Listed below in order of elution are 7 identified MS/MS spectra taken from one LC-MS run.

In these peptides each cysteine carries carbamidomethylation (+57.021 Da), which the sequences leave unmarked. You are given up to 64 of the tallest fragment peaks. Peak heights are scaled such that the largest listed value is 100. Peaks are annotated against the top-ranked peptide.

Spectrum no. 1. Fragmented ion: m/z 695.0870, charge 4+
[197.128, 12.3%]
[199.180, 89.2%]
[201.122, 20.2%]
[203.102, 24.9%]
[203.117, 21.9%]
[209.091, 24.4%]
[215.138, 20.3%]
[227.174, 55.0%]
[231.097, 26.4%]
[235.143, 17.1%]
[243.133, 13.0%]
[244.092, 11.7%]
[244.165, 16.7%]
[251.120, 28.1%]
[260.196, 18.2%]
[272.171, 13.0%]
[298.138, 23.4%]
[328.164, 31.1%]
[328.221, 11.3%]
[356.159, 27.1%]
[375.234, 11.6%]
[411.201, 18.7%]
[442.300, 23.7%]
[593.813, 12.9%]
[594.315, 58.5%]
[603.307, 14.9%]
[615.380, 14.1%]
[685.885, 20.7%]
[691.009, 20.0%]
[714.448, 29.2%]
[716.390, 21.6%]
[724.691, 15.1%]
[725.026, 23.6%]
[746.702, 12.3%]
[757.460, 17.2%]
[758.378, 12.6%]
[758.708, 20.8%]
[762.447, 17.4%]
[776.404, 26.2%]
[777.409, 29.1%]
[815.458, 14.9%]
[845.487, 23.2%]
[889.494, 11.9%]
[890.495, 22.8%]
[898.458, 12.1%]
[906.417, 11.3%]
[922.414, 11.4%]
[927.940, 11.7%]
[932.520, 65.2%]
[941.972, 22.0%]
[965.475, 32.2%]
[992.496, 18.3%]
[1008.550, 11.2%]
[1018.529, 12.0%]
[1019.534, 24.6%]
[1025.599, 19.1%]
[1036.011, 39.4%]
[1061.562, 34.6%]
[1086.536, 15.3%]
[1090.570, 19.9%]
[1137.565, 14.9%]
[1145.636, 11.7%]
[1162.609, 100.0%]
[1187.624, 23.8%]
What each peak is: y18++ (1036.011), b3-H2O (356.159), b2-H2O (209.091), y19+++ 13C (725.026), y16++ (941.972), y20+++ 13C (758.708), y18+++ (691.009), y17++ (992.496), y2 (260.196), y7 (762.447), y19++ (1086.536), y19+++ (724.691), y20+++ (758.378), y15++ (898.458)
Peptide candidates: {"EPFMTTSTSEVYRGEYHGFQVAIK": "90%"}
Stretches of unproven order: E1-M4, E10-H17, G18-A22, I23-K24
Probably co-isolated: KYPAMVIQEPLVLTEPTR/3 at m/z 695.72, with y5 (603.307), y6 (716.390), y7 (815.458), y9 (1025.599)

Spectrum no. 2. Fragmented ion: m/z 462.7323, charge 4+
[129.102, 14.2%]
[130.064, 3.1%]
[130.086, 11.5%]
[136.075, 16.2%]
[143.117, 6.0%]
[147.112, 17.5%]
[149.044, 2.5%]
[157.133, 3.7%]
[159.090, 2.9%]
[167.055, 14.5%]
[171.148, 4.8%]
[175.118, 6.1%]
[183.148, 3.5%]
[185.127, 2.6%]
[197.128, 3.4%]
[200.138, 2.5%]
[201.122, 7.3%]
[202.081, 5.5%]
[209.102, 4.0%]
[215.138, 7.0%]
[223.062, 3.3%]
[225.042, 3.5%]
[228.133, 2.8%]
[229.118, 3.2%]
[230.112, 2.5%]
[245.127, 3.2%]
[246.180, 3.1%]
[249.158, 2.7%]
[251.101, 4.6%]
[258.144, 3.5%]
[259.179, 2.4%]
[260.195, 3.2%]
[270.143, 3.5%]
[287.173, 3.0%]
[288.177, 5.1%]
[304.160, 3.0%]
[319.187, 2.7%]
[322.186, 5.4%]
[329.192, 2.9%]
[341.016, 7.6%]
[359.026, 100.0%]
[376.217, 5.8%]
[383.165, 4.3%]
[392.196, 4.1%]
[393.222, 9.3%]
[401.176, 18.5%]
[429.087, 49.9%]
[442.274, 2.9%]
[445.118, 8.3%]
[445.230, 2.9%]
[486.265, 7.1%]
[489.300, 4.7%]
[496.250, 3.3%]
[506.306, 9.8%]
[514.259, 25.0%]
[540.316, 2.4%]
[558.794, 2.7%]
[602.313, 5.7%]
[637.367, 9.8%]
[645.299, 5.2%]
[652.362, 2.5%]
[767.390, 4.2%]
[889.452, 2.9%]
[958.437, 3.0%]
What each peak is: b4 (514.259), b3 (401.176), y1 (147.112), y1-H2O (129.102), y1-NH3 (130.086), y5 (637.367), a4 (486.265), y3-NH3 (376.217), y10++ (602.313), b5 (645.299), b3-H2O (383.165), int. PFF (392.196), y3++ (197.128), b4-H2O (496.250), y2 (246.180), y7++ (445.230), y7 (889.452), y9++ (558.794), y5++ (319.187), y4 (540.316)
Peptide candidates: {"ERDLMSNLDHPFFVK": "99%"}
Stretches of unproven order: E1-D3, N7-L8, D9-H10

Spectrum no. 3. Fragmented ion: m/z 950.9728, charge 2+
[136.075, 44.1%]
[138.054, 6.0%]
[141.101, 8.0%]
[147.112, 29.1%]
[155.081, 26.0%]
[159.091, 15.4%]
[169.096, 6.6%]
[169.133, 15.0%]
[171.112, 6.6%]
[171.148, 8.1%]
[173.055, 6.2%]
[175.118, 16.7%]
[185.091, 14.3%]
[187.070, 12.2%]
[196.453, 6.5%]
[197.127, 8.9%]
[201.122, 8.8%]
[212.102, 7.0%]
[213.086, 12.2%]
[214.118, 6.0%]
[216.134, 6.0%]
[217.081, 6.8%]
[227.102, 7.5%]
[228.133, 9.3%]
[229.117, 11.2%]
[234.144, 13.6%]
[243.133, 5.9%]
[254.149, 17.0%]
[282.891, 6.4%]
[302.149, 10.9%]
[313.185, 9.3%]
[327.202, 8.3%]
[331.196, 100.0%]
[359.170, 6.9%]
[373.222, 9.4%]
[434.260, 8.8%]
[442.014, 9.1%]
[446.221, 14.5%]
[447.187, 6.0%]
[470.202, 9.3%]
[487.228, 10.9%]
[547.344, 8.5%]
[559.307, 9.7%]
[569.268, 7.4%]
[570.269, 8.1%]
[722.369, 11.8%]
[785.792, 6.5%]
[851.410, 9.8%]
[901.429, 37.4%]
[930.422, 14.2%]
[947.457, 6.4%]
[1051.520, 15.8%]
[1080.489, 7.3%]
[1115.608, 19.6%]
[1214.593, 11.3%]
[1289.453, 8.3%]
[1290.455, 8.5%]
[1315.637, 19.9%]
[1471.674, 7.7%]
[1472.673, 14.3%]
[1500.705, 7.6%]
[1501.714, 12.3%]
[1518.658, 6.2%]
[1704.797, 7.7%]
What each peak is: y3 (331.196), imm Y (136.075), y16++ (901.429), y1 (147.112), int. PG (155.081), y11 (1315.637), b3 (254.149), y9 (1051.520), a2 (169.133), y4 (446.221), int. PS (185.091), y2 (234.144), y13 13C (1501.714), int. DP (213.086), y6 (722.369), y10 (1214.593), int. LD (229.117), int. PGF (302.149), int. PGFGQ (487.228), y7 (851.410), y5 (559.307), y3-H2O (313.185), b2 (197.127), int. SL (201.122), y15 (1704.797), y13 (1500.705), b6-NH3 (569.268), int. PGFG (359.170), y8-NH3 (947.457), y2-H2O (216.134), int. LE (243.133)
Peptide candidates: {"VPGFGQTYSLEYLDPSK": "99%"}
Stretches of unproven order: G5-Q6, S9-L10
Probably co-isolated: DGEGGEEDTHFDPGYEPDWAVISTVK/3 at m/z 950.75, with b2 (173.055), y4 (434.260), y5 (547.344), y10 (1115.608), b12 (1289.453)

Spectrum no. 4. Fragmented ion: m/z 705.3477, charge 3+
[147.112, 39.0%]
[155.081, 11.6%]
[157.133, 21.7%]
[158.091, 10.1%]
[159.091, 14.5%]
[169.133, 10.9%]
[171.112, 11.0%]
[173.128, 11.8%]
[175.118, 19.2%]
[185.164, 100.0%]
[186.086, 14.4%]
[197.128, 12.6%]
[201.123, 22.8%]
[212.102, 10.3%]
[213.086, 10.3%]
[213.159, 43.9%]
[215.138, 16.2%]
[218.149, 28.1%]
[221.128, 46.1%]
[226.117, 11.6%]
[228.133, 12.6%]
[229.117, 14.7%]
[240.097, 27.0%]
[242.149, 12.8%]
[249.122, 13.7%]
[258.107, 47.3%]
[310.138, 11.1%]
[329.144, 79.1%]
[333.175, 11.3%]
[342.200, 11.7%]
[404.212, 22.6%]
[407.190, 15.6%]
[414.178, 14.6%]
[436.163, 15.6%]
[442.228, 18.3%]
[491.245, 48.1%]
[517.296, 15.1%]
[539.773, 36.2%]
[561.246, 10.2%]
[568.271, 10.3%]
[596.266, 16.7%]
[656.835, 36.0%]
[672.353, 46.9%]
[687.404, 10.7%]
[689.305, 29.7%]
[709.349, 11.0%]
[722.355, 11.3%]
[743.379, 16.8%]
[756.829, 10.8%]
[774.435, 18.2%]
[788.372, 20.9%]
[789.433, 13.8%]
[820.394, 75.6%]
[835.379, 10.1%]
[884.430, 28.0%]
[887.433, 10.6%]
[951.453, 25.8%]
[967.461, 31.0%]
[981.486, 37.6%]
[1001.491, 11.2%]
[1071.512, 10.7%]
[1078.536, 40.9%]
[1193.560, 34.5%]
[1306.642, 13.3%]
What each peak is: y9++ (491.245), y6 (672.353), a2 (221.128), y10 (1078.536), y1 (147.112), y9 (981.486), y10++ (539.773), int. PGVCFQ (689.305), y8 (884.430), int. PPPD (407.190), int. CFQ (436.163), int. PGVC (414.178), b2 (249.122), int. PPD (310.138), int. PGVCF (561.246)
Peptide candidates: {"TFPGVCFQVPPPDPEAIDK": "90%"}
Stretches of unproven order: T1-F2, P3-V9, P12-D13, P14-D18

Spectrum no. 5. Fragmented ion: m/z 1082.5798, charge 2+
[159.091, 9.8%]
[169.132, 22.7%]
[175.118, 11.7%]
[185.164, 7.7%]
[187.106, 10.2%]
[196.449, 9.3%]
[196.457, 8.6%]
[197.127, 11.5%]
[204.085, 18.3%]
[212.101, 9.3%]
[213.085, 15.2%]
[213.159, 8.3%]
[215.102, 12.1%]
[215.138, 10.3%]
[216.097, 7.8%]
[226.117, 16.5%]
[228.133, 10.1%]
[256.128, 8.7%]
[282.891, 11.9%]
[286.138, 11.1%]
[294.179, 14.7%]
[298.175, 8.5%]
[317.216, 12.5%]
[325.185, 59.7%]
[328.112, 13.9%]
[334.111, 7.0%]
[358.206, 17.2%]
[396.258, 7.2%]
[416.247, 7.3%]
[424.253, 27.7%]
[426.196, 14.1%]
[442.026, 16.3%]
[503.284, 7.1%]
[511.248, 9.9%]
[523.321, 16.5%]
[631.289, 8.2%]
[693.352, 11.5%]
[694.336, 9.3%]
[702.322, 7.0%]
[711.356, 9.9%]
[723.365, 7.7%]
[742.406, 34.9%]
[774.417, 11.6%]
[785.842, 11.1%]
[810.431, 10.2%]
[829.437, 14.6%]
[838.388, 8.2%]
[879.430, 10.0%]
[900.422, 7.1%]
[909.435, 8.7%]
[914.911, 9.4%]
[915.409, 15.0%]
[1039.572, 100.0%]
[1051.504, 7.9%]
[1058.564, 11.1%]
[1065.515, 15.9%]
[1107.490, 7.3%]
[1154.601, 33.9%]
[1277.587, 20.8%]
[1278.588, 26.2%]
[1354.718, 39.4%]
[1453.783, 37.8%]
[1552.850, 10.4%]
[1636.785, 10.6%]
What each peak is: y11 (1039.572), int. PVQ (325.185), y14 (1354.718), y15 (1453.783), y8 (742.406), y12 (1154.601), int. PVQV (424.253), int. PVQVV (523.321), y9 (829.437), int. PAAAD (426.196), y3 (317.216), b7-H2O (693.352), int. DGL (286.138), y16 (1552.850), b8 (810.431), b7-NH3 (694.336), int. SPA (256.128), int. TPV (298.175), y5 (503.284)
Peptide candidates: {"GETPVQVVSLDPLSPAAADGLK": "90%"}
Stretches of unproven order: G1-Q6, S9-L10, P12-L13, P15-A17, A18-D19, G20-K22

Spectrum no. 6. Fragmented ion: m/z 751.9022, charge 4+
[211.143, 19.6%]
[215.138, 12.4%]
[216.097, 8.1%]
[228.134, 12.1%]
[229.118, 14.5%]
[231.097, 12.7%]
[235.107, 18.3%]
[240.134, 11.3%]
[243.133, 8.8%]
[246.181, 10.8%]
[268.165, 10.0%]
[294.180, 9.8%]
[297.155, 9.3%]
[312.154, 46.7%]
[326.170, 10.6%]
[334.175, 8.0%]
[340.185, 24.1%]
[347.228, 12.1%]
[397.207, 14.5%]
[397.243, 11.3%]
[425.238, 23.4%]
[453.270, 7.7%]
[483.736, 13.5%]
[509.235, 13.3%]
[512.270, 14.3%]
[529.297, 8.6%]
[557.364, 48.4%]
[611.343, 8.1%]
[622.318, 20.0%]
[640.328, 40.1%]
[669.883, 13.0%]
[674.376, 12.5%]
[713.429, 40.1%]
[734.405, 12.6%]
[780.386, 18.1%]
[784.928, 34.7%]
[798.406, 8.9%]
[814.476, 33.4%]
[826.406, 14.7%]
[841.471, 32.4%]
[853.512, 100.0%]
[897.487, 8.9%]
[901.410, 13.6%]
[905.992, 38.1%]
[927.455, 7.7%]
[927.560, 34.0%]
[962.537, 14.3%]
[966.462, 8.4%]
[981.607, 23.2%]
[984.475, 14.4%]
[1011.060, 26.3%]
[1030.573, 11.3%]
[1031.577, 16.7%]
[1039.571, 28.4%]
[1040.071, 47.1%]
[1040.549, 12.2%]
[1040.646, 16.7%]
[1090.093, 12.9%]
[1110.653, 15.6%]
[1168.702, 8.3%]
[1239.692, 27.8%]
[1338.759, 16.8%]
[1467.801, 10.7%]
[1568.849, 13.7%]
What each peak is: y8 (853.512), y5 (557.364), y19++ 13C (1040.071), b3 (312.154), b6 (640.328), y16++ (905.992), y14++ (784.928), y15++ (841.471), y19++ (1039.571), y11 (1239.692), y18++ (1011.060), int. PLE (340.185), b4 (425.238), y9 (981.607), b6-H2O (622.318), int. PL (211.143), y12 (1338.759), y10 (1110.653), b7 (826.406), int. GPLE (397.207), int. DL (229.118), b9 (984.475), y17++ (962.537), b5 (512.270), y14 (1568.849), y12++ (669.883), y20++ (1090.093), int. TE (231.097), y13++ (734.405), y18+++ (674.376), int. LT (215.138), y3 (347.228), y19-H2O++ (1030.573), a4 (397.243), y2 (246.181), y13 (1467.801), int. GPL (268.165), int. PAQ (297.155), int. LE (243.133), b9-H2O (966.462), y11-H2O++ (611.343), int. SQ (216.097), int. PLEL (453.270), b8 (927.455)
Peptide candidates: {"PVDLSQWTGPLELTEVEEKPAQPLTVK": "99%"}
Stretches of unproven order: P1-D3, P20-Q22, P23-L24, V26-K27
Probably co-isolated: YAVQLLTPASLLGR/2 at m/z 751.44, with b2 (235.107), b3 (334.175), y7 (713.429), y8 (814.476), y9 (927.560), y10 (1040.646), y11 (1168.702)

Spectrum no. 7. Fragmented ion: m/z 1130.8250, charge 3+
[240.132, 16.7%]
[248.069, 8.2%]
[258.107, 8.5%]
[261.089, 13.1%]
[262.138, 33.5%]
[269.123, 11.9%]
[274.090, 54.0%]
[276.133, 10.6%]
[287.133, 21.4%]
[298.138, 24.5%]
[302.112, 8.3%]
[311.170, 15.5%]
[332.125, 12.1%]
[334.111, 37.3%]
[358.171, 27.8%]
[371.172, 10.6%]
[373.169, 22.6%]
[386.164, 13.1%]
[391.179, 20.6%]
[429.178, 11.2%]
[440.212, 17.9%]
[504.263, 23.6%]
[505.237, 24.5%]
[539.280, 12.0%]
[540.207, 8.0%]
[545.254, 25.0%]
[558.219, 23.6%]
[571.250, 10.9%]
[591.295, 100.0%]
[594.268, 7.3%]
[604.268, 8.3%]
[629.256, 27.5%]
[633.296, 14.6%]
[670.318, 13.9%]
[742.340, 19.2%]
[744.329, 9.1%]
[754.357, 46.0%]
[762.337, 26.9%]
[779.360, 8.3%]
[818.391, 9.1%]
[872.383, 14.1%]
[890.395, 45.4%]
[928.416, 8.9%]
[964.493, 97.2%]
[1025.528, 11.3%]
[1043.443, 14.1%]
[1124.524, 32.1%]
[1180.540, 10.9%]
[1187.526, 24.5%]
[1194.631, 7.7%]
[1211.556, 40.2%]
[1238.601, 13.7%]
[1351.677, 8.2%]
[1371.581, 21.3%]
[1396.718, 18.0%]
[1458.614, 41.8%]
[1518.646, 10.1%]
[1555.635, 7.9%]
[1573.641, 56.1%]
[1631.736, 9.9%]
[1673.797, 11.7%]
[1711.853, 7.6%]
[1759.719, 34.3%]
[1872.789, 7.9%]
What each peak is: y5 (591.295), y8 (964.493), y13 (1573.641), b8 (890.395), y12 (1458.614), y10 (1211.556), y14 (1759.719), y2 (262.138), y9 (1124.524), b4 (358.171), int. PAEMEA (629.256), b7 (762.337), b11 (1187.526), int. PAE (298.138), b5 (505.237), y4 (504.263), int. PAEME (558.219), y3-H2O (373.169), b3 (287.133), y11 (1371.581), y3 (391.179), b6 (633.296), b8-H2O (872.383), int. QEQ (386.164), int. EM (261.089), int. AEM (332.125), b3-H2O (269.123), int. PAEM (429.178), int. FQ (276.133), b14 (1518.646), b15 (1631.736), b7-H2O (744.329), int. QE (258.107), int. WD (302.112), int. SC (248.069), y13-H2O (1555.635), y15 (1872.789)
Peptide candidates: {"ASQAFQEQPAEMEALWDSCSCP[Oxidation]LFSLEDK": "99%"}
Stretches of unproven order: A1-Q3, P9-E11, M12-A14, P22-F24, D28-K29

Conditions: Source organism: Sparus aurata. Experimental condition: material: skin mucus; treatment: hypoxia. enzyme=trypsin. The experiment used Q Exactive as its mass spectrometer.